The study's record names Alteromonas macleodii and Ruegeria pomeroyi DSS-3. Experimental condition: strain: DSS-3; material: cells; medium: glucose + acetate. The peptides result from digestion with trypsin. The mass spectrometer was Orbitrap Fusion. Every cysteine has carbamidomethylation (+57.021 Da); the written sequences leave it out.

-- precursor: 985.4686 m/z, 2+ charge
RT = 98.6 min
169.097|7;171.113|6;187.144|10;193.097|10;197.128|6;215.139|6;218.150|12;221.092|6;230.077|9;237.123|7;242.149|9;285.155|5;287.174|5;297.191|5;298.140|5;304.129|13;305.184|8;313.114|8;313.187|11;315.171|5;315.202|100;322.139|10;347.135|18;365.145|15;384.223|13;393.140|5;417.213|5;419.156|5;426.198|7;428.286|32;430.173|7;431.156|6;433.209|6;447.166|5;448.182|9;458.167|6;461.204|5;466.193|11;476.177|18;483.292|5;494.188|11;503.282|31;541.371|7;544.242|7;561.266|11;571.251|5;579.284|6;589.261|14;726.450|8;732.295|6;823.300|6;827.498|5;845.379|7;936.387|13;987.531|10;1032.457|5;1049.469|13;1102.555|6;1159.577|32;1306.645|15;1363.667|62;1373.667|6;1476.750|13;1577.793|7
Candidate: GDGYTIGFGDCTGQILPAK
Confidence: confident
Mass error: -1.3 ppm | Share of listed intensity explained: 65% | Backbone bonds with an ion: 14 of 18 | Protein match: fumarylacetoacetase (hmgB, Q5LVL5) | Location: 396-414 | Organism: Ruegeria pomeroyi
Peak identities:
- 218.150: y(2) +AK
- 315.202: y(3) +P
- 428.286: y(4) +L
- 541.371: y(5) +I
- 726.450: y(7) +GQ
- 827.498: y(8) +T
- 987.531: y(9) +C
- 1102.555: y(10) +D
- 1159.577: y(11) +G
- 1306.645: y(12) +F
- 1363.667: y(13) +G
- 1476.750: y(14) +I
- 1577.793: y(15) +T
- 230.077: b(3) +GDG
- 393.140: b(4) +Y
- 494.188: b(5) +T
- 297.191: y(3)-H2O
- 476.177: b(5)-H2O
- 589.261: b(6)-H2O
- 365.145: a(4)
- 466.193: a(5)
- 169.097: int. PA
- 171.113: int. IG
- 187.144: int. TI-CO
- 193.097: int. GY-CO
- 197.128: int. TI-H2O
- 215.139: int. TI
- 221.092: int. GY
- 242.149: int. QI
- 304.129: int. GYT-H2O
- 322.139: int. GYT
- 447.166: int. CTGQ